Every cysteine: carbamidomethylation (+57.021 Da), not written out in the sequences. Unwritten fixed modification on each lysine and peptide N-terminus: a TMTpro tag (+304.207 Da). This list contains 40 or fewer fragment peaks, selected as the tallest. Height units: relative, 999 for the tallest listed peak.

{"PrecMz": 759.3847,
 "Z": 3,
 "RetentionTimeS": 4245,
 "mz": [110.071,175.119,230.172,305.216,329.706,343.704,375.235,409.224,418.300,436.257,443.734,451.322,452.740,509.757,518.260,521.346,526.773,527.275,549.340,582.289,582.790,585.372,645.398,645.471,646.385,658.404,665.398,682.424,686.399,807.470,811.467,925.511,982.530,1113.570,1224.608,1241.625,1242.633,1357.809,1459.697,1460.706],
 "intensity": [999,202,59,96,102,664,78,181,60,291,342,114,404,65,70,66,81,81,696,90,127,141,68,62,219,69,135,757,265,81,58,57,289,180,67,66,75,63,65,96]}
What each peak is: 175.119 (y1 +R); 375.235 (y3 +SL); 585.372 (y5 +PI); 682.424 (y6 +P); 811.467 (y7 +E); 925.511 (y8 +N); 982.530 (y9 +G); 1113.570 (y10 +M); 1241.625 (y11 +Q); 1459.697 (y13 +SM); 436.257 (b1 +M); 549.340 (b2 +I); 686.399 (b3 +H); 343.704 (b3++); 409.224 (b4++ +M); 452.740 (b5++ +S); 518.260 (b6++ +M); 582.289 (b7++ +Q); 665.398 (y6-NH3); 1224.608 (y11-NH3); 443.734 (b5-H2O++); 521.346 (a2); 658.404 (a3); 110.071 (immonium H); 305.216 (whole tag); 582.790 (b7++ iso1); 1242.633 (y11 iso1); 1460.706 (y13 iso1)
Possible identities:
1. MIHMSMQMGNEPPISLR (prob. 0.99)
Mods: only the fixed ones | Elemental formula: C90[13C]7H163N25[15N]2O27S4 | Monoisotopic mass: 2275.1270 Da | Mass error: +2.3 ppm | Cleavages seen: 14 of 16 | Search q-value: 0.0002 | From protein: Nuclear pore complex protein Nup205 (NUP205, Q92621) | Protein positions: 420-436 | Neutral mass: 2275.132 Da | Order not shown by the fragments: P13-I14, S15-L16

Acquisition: Derived from Homo sapiens. Recorded for this sample: material: cells. Proteins were proteolysed with trypsin. The technique used to fragment the peptides was HCD.